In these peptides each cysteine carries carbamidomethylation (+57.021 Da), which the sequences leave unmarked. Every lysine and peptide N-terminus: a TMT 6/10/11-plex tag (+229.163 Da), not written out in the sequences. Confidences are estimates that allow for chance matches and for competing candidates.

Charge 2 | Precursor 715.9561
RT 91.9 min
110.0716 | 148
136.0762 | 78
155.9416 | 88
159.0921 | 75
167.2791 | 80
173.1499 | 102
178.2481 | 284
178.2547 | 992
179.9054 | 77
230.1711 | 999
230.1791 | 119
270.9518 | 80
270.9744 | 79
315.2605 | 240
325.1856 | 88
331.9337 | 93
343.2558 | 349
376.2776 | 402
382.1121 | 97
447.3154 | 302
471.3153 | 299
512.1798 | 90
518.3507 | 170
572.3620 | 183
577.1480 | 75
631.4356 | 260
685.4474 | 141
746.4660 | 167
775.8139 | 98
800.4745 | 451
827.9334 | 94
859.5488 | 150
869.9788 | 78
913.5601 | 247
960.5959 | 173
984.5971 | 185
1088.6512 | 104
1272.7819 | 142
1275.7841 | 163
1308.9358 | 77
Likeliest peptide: LQTIDLAAK - almost certain
Mods: only the fixed ones
Molecular formula: C59[13C]8H117N13[15N]2O18
Error: +4.6 ppm
Organism: Desulfitobacterium hafniense
Residues whose order the peaks leave open: none
Fragment ions:
- intact tag, 230.1711
- a1, 315.2605
- b1, 343.2558
- y1, 376.2776
- y2, 447.3154
- b2, 471.3153
- y3, 518.3507
- b3, 572.3620
- y4, 631.4356
- b4, 685.4474
- y5, 746.4660
- b5, 800.4745
- y6, 859.5488
- b6, 913.5601
- y7, 960.5959
- b7, 984.5971
- y8, 1088.6512

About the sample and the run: The sample under study is from Desulfitobacterium hafniense DCB-2. The sample: strain: DCB-2; material: cells; extract: OFF-Gel peptide fraction; fraction: 03. The protease here was trypsin. MS/MS on Orbitrap Fusion Lumos, fragmentation by HCD.